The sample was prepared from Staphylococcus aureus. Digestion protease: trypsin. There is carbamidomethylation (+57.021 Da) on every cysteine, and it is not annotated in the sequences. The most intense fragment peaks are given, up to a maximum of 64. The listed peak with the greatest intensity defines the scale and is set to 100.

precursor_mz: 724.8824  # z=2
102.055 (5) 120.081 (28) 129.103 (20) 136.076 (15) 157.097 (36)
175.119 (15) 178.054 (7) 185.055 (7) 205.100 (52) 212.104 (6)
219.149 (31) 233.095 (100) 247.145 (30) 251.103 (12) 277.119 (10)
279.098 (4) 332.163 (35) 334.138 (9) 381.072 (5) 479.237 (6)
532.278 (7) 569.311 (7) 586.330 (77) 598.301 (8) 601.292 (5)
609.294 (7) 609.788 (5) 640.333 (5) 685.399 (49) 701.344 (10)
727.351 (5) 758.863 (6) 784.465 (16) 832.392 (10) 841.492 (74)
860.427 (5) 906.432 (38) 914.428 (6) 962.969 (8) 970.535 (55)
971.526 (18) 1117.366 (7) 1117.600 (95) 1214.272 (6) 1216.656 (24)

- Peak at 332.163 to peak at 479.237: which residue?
  Here the gap is 147.074, a match for phenylalanine (F) with its residue mass of 147.068.

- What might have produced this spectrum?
  * TMVFEGVVPNISR	0.99

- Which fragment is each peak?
  102.055 is immonium E, 120.081 is immonium F, 129.103 is internal GV-CO, 157.097 is internal GV, 175.119 is y1, 205.100 is a2, 212.104 is internal PN, 219.149 is internal VF-CO, 233.095 is b2, 247.145 is internal VF, 277.119 is internal FE, 332.163 is b3, 334.138 is internal FEG, 479.237 is b4, 586.330 is y5, 685.399 is y6, 784.465 is y7, 841.492 is y8, 970.535 is y9, 1117.600 is y10

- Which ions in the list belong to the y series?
  y1, y5, y6, y7, y8, y9 and y10.

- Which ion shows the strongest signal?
  The m/z 233.095 peak is b2, meaning the first 2 residues (TM), charge 1+.

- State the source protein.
  UvrABC system protein A (uvrA, P63382), residues 371 to 383.

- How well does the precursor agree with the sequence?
  Error in ppm: +0.6 (calculated m/z 724.8819).